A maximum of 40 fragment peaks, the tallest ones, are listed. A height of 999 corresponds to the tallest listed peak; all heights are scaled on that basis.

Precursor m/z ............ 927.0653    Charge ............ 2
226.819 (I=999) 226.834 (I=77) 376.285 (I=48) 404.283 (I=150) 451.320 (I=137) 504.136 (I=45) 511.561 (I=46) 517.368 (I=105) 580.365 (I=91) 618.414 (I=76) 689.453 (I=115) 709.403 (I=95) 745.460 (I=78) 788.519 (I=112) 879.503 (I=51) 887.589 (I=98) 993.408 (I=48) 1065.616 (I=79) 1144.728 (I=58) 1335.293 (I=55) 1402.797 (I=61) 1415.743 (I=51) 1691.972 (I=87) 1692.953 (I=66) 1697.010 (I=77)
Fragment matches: 376.29 -> a1, 404.28 -> b1, 451.32 -> y1, 517.37 -> b2, 580.37 -> y2, 618.41 -> b3, 689.45 -> b4, 709.40 -> y3, 788.52 -> b5, 879.50 -> y5, 887.59 -> b6, 1065.62 -> y7, 1144.73 -> b9, 1402.80 -> b11
Proposed peptide: [TMTpro]-VLTAVVSAVEEK[TMTpro], secure
Explained intensity: 44%; Protein's organism: Bdellovibrio bacteriovorus; Precursor neutral mass: 1852.116 Da; Order taken from the database: A8-V9

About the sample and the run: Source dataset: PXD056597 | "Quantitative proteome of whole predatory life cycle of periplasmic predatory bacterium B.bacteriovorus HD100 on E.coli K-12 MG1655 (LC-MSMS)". The specimen is from Bdellovibrio bacteriovorus HD100. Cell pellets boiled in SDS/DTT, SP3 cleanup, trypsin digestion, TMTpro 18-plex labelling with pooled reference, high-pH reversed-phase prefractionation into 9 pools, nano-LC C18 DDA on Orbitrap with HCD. Experimental condition: strain: HD100 and K-12 MG1655; material: cell pellet; genotype: wild type; medium: Ca/HEPES buffer. Protein cleavage by trypsin. MS/MS acquired on Orbitrap Fusion Lumos.